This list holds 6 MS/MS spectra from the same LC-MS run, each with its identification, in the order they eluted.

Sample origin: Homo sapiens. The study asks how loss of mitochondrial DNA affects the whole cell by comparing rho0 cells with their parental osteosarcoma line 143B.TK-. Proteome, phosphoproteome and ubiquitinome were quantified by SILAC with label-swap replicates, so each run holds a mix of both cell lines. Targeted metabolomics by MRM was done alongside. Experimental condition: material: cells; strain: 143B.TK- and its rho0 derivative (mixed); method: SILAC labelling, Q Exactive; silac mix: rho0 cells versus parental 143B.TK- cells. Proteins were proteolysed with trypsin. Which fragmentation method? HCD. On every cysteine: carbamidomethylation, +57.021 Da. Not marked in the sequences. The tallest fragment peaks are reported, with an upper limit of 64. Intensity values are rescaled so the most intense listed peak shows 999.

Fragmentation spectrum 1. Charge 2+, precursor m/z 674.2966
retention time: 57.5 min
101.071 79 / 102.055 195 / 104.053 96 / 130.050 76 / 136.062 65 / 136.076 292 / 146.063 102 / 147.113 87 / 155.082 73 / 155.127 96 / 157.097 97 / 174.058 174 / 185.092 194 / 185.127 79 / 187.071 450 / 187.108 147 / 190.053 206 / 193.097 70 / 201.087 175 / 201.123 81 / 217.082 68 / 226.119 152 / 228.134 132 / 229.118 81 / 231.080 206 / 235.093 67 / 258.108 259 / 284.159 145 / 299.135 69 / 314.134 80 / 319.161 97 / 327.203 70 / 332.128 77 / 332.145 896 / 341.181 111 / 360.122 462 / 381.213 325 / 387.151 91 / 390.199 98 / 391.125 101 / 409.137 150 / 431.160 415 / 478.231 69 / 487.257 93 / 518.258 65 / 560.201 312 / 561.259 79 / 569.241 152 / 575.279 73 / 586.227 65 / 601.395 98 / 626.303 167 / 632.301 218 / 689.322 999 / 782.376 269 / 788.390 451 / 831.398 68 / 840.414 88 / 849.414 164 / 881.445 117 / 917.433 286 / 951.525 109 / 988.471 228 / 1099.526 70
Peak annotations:
147.113  y1 +K
319.161  y3 +GD
390.199  y4 +A
518.258  y6 +GA
575.279  y7 +G
632.301  y8 +G
689.322  y9 +G
788.390  y10 +V
917.433  y11 +E
988.471  y12 +A
174.058  b1 +(ac)-M
231.080  b2 +G
360.122  b3 +E
431.160  b4 +A
560.201  b5 +E
146.063  a1
332.128  a3
258.108  internal GEA
387.151  internal GEAE
102.055  E immonium
104.053  M immonium
Ranking:
  (ac)-MGEAEVGGGGAAGDK, 99%

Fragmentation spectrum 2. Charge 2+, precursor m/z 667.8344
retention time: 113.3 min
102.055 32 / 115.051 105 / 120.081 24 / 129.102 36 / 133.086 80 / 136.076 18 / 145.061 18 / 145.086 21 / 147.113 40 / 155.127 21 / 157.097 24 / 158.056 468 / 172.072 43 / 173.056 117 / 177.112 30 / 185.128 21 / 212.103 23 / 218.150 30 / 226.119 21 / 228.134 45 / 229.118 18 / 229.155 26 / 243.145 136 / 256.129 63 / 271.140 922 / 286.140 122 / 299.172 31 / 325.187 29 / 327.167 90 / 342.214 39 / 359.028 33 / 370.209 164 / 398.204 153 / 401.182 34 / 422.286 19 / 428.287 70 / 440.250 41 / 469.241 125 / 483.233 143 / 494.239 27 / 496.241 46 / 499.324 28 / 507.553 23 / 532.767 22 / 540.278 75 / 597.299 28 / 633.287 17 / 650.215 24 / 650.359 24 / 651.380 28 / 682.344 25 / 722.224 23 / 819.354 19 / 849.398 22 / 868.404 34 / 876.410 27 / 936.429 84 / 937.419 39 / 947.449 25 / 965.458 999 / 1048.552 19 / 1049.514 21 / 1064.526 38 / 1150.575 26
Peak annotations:
147.113  y1 +K
496.241  y4 +YGE
682.344  y6 +SV
868.404  y8 +GE
965.458  y9 +P
483.233  y9 2+
1064.526  y10 +V
532.767  y10 2+
158.056  b1 +(carb)-N
271.140  b2 +L
370.209  b3 +V
129.102  y1-H2O
947.449  y9-H2O
243.145  a2
342.214  a3
633.287  internal PGESVY
102.055  E immonium
136.076  Y immonium
Ranking:
  (carb)-NLVPGESVYGEK, 99%

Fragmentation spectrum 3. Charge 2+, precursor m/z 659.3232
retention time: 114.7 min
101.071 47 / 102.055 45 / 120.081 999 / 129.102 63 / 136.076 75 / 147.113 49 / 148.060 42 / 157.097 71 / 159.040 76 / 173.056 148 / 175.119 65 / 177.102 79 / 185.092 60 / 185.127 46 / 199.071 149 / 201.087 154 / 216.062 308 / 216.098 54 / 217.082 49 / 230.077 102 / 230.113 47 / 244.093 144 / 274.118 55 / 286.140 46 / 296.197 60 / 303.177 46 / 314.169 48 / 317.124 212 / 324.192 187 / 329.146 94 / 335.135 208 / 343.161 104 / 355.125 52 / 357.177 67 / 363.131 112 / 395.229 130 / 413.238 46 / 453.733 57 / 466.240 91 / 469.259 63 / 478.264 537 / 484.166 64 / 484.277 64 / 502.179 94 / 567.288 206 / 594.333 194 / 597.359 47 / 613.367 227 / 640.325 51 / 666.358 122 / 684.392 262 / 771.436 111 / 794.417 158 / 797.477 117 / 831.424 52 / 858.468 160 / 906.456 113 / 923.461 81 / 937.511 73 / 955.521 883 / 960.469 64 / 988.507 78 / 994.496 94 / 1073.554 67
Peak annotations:
147.113  y1 +K
613.367  y6
771.436  y8 +GT
858.468  y9 +S
955.521  y10 +P
478.264  y10 2+
159.040  b1 +(carb)-D
216.062  b2 +G
363.131  b3 +F
129.102  y1-H2O
937.511  y10-H2O
469.259  y10-H2O 2+
335.135  a3
157.097  internal PS-CO
185.092  internal PS
185.127  internal AL
343.161  internal PSGT
120.081  F immonium
Ranking:
  (carb)-DGFPSGTPALNAK, 99%

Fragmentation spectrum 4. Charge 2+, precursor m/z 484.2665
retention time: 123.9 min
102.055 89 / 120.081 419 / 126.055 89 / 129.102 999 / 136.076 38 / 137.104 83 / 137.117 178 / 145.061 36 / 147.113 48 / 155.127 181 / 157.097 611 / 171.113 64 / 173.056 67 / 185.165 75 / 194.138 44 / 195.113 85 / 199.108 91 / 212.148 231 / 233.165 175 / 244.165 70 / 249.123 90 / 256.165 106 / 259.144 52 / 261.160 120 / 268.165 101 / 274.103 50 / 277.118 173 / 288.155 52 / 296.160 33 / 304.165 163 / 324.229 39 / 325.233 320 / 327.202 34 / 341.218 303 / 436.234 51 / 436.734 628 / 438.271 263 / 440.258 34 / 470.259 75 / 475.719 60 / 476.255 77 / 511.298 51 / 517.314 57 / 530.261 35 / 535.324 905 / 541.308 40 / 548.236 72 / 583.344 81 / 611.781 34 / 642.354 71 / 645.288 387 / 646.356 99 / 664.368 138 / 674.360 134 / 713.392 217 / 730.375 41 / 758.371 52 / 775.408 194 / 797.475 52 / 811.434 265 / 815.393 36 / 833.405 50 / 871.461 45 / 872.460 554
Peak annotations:
147.113  y1 +K
244.165  y2 +P
341.218  y3 +P
438.271  y4 +P
535.324  y5 +P
268.165  y5 2+
664.368  y6 +E
811.434  y7 +F
157.097  b1 +(carb)-I
304.165  b2 +F
530.261  b4 +EP
646.356  y6-H2O
129.102  a1
195.113  internal PP
249.123  internal FE-CO
277.118  internal FE
102.055  E immonium
120.081  F immonium
Ranking:
  (carb)-IFEPPPPK, 99%

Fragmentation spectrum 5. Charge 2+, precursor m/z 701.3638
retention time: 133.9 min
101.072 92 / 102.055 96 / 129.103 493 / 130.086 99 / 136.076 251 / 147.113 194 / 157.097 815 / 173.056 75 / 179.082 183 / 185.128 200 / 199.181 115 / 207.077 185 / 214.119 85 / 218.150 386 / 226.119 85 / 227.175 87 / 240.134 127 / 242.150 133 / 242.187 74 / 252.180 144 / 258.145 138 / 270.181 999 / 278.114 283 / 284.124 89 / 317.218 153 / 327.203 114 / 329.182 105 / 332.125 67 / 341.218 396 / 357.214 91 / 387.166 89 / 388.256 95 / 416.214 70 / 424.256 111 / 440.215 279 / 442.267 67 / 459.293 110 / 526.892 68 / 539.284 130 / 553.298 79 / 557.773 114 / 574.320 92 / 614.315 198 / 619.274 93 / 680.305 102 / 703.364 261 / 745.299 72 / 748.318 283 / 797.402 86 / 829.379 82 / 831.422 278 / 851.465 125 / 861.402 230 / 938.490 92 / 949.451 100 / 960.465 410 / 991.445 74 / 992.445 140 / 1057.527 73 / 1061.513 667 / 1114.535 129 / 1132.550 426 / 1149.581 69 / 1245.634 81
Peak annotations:
147.113  y1 +K
218.150  y2 +A
317.218  y3 +V
388.256  y4 +A
459.293  y5 +A
574.320  y6 +D
703.364  y7 +E
831.422  y8 +Q
416.214  y8 2+
960.465  y9 +E
1061.513  y10 +T
1132.550  y11 +A
1245.634  y12 +L
157.097  b1 +(carb)-L
270.181  b2 +L
341.218  b3 +A
442.267  b4 +T
130.086  y1-NH3
1114.535  y11-H2O
557.773  y11-H2O 2+
614.315  y12-H2O 2+
424.256  b4-H2O
553.298  b5-H2O
129.103  a1
242.187  a2
185.128  internal LA
242.150  internal AAV
101.072  Q immonium
102.055  E immonium
Ranking:
  (carb)-LLATEQEDAAVAK, 99%

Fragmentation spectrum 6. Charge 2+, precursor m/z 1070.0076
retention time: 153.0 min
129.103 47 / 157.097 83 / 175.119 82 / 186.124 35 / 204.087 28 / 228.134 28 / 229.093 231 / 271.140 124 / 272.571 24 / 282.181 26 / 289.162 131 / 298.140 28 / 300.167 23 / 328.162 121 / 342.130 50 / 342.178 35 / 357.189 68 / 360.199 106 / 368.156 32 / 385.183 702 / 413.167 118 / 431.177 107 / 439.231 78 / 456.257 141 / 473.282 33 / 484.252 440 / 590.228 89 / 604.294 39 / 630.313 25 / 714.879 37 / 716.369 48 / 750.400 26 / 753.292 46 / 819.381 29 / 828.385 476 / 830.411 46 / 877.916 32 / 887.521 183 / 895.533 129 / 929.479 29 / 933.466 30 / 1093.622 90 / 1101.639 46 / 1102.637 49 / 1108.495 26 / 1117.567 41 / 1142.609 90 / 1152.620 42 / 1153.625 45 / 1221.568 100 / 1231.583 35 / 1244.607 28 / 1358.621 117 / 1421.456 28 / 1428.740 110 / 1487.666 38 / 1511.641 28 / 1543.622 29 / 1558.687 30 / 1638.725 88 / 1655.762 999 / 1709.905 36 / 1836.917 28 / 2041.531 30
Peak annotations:
175.119  y1 +R
289.162  y2 +N
360.199  y3 +A
473.282  y4 +L
716.369  y6 +NE
830.411  y7 +N
929.479  y8 +V
1358.621  y12
1487.666  y13 +E
1655.762  y15 +PA
828.385  y15 2+
877.916  y16 2+ +V
157.097  b1 +(carb)-I
271.140  b2 +N
385.183  b3 +N
484.252  b4 +V
456.257  y4-NH3
1638.725  y15-NH3
819.381  y15-H2O 2+
368.156  b3-NH3
129.103  a1
357.189  a3
229.093  internal NN
298.140  internal PAE
328.162  internal NNV
Ranking:
  (carb)-INNVPAEGENEVNNELANR, 99%